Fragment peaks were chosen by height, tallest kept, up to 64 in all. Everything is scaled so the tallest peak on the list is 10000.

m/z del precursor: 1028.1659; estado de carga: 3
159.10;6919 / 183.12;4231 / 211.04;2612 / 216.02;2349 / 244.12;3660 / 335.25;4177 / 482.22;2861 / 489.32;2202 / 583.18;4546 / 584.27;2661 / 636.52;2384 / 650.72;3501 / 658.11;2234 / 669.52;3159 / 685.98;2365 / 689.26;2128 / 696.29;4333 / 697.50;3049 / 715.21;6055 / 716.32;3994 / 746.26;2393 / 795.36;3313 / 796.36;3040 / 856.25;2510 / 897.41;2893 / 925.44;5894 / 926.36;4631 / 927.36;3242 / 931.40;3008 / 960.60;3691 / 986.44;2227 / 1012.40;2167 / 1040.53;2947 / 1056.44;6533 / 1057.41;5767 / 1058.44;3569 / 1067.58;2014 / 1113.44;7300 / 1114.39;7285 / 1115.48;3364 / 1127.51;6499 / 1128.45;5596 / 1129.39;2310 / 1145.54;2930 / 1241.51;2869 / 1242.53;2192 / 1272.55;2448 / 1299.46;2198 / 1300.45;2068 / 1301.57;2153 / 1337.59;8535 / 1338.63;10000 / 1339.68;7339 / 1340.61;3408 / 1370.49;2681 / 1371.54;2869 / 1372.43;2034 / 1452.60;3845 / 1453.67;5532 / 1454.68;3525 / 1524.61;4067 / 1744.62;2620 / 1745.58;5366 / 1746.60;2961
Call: ERWENPLMGWASTADPLSNMVLTFSTK selected as M+1
Estimated confidence: 85%
Other candidates: -
Chemical formula: C137H209N35O42S2; Calculated mass: 3080.4736 Da; Cleavages seen: 16 of 26; Protein match: NADH dehydrogenase [ubiquinone] iron-sulfur protein 4, mitochondrial (NDUFS4, O43181); Position in protein: 105-131; Measured neutral mass: 3081.476 Da (M+1 peak); Order not shown by the fragments: E1-N5, P6-L7, S12-A14, P16-L17, S25-K27
Labelled peaks:
159.10 W immonium
335.25 y3
482.22 y4
583.18 y5
650.72 b10++
669.52 y12++
685.98 b11++
696.29 y6
715.21 b5
795.36 y7
856.25 y16++
897.41 a7
925.44 b7
926.36 y8
927.36 y8 M+1
1012.40 b18-H2O++
1040.53 y9
1056.44 b8
1113.44 b9
1127.51 y10
1128.45 y10 M+1
1299.46 b10
1337.59 y12
1370.49 b11
1371.54 b11 M+1
1452.60 y13
1744.62 b15

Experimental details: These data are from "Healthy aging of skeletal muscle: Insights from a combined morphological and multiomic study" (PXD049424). The analysed material came from Homo sapiens. Sample conditions: material: skeletal muscle biopsy; clinical group: healthy (no neuromuscular disorder); extract: whole tissue protein lysate, tryptic digest. Proteins were proteolysed with trypsin. Instrument: Orbitrap Fusion Lumos (fragmentation by HCD). Expect fragment mass errors of up to 0.5 m/z.